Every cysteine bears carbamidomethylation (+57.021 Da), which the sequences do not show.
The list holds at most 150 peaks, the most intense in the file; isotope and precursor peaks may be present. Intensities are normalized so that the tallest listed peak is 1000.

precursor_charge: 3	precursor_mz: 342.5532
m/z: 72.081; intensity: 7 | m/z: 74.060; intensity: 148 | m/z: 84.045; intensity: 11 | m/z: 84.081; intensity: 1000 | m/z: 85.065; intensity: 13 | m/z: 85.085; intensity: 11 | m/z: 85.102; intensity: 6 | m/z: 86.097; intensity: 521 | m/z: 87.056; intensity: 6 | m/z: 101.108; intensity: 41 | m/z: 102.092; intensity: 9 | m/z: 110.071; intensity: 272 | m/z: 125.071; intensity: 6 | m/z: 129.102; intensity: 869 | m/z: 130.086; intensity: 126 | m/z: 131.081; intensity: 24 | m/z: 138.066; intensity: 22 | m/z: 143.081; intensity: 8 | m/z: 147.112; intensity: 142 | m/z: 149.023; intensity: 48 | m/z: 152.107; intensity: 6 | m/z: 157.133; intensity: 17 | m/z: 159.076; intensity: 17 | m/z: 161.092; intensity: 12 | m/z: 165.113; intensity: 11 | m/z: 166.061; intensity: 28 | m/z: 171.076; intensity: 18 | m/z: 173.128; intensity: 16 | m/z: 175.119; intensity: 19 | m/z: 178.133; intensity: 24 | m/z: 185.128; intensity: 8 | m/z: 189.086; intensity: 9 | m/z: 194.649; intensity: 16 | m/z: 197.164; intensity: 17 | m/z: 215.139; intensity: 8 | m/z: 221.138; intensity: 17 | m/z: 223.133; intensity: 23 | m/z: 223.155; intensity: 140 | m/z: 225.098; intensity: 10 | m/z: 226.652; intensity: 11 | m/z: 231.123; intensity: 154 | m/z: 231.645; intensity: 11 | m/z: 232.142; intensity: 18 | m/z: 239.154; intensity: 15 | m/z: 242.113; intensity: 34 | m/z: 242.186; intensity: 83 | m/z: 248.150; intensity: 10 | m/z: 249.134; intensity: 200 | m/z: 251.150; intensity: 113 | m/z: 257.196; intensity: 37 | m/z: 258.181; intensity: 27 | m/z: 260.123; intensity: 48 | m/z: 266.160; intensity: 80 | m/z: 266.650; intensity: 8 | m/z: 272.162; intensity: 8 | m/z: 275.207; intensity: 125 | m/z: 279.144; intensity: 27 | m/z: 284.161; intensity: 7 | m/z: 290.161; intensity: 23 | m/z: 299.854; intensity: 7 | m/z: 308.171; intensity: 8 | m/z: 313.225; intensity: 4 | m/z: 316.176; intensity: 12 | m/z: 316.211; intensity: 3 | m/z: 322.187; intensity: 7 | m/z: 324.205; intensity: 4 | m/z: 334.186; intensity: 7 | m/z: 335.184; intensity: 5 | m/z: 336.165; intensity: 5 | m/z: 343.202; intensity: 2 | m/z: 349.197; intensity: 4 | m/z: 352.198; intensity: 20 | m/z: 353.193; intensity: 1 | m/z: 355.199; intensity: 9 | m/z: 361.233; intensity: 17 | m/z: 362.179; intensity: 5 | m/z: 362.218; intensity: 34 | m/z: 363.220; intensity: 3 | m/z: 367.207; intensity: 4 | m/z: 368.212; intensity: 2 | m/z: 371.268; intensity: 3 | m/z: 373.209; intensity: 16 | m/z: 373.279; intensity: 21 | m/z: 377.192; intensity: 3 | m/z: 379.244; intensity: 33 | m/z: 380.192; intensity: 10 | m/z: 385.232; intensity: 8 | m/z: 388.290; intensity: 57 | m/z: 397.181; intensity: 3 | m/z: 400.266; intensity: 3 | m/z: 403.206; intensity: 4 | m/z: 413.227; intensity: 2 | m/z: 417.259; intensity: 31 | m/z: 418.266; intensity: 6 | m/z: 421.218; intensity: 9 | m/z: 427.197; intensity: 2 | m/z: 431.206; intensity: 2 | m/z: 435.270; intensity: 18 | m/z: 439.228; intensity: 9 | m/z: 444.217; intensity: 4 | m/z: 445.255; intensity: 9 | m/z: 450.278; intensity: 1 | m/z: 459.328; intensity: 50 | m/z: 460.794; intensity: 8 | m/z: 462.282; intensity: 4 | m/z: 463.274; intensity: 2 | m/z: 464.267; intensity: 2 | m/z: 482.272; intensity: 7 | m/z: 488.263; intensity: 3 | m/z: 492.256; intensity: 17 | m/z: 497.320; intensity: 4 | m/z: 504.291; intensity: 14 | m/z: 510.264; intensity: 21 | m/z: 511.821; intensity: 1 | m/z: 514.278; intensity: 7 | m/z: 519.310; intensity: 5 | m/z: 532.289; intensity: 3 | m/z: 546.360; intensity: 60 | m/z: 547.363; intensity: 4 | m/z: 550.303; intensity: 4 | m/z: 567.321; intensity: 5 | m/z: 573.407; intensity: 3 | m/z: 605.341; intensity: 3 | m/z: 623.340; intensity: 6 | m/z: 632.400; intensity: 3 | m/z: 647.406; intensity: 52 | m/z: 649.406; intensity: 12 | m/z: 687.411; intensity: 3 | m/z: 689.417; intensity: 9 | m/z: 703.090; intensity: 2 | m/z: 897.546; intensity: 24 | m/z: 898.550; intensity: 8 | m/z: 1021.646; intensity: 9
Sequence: KHITSALKK - very high, 99%
Elemental formula: C46H84N14O12
Calculated mass: 1024.6393 Da
Error: -1.5 ppm
Explained intensity: 75%
Bond coverage: 8 of 8
Measured neutral mass: 1024.638 Da
Fragment matches: 74.06 y1 2+ | 84.08 K-NH3 immonium | 85.09 K-NH3 immonium isotope | 86.10 L/I immonium | 101.11 a1 | 110.07 H immonium | 125.07 b2-NH3 2+ | 129.10 y1-H2O | 130.09 y1-NH3 | 147.11 y1 | 194.65 y3 2+ | 231.65 b4-H2O 2+ | 242.11 internal TSA-H2O | 248.15 b2-H2O | 249.13 b2-NH3 | 257.20 y2-H2O | 258.18 y2-NH3 | 260.12 internal TSA | 266.16 b2 | 272.16 internal SAL | 275.21 y2 | 299.85 y8 3+ | 313.23 internal ALK | 324.21 y6 2+ | 334.19 internal HIT-H2O | 352.20 internal HIT | 361.23 b3-H2O | 362.22 b3-NH3 | 363.22 b3-NH3 isotope | 371.27 y3-NH3 | 373.21 internal ITSA | 379.24 b3 | 388.29 y3 | 439.23 internal HITS | 459.33 y4 | 462.28 b4-H2O | 546.36 y5 | 547.36 y5 isotope | 550.30 b5-NH3 | 567.32 b5 | 647.41 y6 | 897.55 y8 | 898.55 y8 isotope

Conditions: The sample originates from Schistosoma mansoni. The sample: material: male head; time: adult, 45 days after mouse infection; sex: male. The sample was digested using trypsin.